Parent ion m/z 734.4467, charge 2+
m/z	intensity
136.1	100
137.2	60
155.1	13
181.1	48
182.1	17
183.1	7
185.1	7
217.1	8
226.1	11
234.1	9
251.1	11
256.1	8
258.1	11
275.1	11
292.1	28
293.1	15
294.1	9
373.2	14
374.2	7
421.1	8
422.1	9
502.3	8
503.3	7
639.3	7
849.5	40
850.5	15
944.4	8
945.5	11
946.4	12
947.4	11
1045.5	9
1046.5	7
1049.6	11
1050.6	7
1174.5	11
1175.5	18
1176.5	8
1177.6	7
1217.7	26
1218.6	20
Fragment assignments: none
Matches: unknown

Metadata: Origin (species): Homo sapiens. Acquisition instrument: Orbitrap Fusion. MS2 resolution: low (0.5 m/z tolerance).